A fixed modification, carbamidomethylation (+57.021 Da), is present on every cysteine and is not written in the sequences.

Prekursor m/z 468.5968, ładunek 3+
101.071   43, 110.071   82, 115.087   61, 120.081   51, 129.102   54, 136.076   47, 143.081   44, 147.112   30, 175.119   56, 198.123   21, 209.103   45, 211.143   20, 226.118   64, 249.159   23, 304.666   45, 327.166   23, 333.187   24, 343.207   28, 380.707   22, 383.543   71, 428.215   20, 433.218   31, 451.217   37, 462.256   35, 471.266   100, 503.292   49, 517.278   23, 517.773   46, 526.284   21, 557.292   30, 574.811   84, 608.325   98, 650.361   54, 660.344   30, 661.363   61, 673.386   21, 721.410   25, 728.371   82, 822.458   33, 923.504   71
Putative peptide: AALPQTTIHGAPAR
How sure: almost certain
Mods: none | Matched intensity: 62% | Cleavages seen: 10 of 13 | Protein: Proline rich 36 (Prr36, E9PV26) | Taxon: Mus musculus | Observed mass: 1402.769 Da
Peak assignments: immonium Q (101.071), immonium H (110.071), a2+ (115.087), b2+ (143.081), y1+ (175.119), internal PQ-CO (198.123), internal LP (211.143), internal PQ (226.118), y6++ (304.666), internal PQT (327.166), y3+ (343.207), y11+++ (383.543), internal PQTT (428.215), y9++ (462.256), y5+ (471.266), y10-H2O++ (517.278), y10-NH3++ (517.773), y10++ (526.284), y11++ (574.811), y6+ (608.325), y7+ (721.410), y8+ (822.458), y9+ (923.504)

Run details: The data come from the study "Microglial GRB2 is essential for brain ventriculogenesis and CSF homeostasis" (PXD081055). The sample comes from Mus musculus. Recorded for this sample: material: whole brain; genotype: microglia-specific Grb2 knockout (Cx3cr1-Cre Grb2 fl/fl); health: hydrocephalus. Digest: trypsin. Precursors were fragmented using HCD; instrument: Q Exactive Plus.